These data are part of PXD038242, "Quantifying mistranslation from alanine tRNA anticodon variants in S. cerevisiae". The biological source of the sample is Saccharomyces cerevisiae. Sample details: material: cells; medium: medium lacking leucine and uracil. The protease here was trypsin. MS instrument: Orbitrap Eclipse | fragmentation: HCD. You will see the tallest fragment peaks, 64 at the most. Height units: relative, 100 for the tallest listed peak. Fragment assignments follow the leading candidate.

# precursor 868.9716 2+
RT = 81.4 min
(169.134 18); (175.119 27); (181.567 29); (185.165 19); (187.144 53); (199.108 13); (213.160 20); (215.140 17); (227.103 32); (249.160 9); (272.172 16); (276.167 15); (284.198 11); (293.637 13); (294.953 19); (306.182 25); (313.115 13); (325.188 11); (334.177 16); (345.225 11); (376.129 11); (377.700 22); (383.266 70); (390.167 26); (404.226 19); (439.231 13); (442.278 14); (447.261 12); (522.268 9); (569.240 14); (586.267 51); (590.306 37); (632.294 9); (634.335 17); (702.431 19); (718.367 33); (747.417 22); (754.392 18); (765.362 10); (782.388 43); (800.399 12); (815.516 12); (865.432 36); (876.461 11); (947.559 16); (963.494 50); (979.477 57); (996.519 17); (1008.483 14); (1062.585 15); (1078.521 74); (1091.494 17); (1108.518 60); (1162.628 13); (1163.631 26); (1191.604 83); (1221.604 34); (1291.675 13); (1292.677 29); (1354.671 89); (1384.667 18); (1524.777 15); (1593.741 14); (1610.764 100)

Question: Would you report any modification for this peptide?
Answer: Yes. On the peptide: acetylation on K3.

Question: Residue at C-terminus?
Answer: Arginine (R).

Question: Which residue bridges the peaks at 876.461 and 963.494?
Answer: It works out to 87.033, which fits serine (S) (residue mass 87.032).

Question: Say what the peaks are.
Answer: 175.119: y1 +R; 345.225: y3 +GI; 634.335: y6 +SAM; 747.417: y7 +L; 876.461: y8 +E; 963.494: y9 +S; 1078.521: y10 +D; 1191.604: y11 +L; 1354.671: y12 +Y; 1524.777: y13 +K(+42.01); 213.160: b2 +VL; 383.266: b3 +K(+42.01); 185.165: a2; 447.261: int. LK(+42.01)Y

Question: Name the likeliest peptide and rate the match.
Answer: VLK(+42.01)YLDSELSAMGIR (99%)

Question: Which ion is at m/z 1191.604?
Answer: The signal at m/z 1191.604 is annotated y11: the last 11 residues (LDSELSAMGIR), charge 1+.